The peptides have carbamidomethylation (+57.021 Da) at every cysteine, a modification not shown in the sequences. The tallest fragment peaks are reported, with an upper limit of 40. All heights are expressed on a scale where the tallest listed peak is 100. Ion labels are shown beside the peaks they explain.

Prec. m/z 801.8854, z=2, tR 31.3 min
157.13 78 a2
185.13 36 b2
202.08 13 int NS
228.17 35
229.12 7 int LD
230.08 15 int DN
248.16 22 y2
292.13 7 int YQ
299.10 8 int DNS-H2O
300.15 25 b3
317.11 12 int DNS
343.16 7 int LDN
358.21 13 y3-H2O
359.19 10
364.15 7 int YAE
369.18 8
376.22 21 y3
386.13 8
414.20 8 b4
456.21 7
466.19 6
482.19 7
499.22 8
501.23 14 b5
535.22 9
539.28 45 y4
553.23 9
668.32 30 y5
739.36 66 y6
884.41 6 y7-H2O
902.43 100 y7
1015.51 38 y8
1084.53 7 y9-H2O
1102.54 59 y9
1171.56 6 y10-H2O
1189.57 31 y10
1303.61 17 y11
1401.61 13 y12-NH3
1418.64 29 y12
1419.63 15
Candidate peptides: {"ALDNSSLYAEYQTK": "99%"}
Mass error: -0.7 ppm; Bond coverage: 11 of 13; Order not shown by the fragments: A1-L2, T13-K14

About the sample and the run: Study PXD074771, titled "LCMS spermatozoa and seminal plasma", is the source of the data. Taxon: Equus caballus. Conditions of this sample: material: spermatozoa (semen pellet). Protein digestion was performed with trypsin. Spectra from Q Exactive HF, fragmentation method HCD.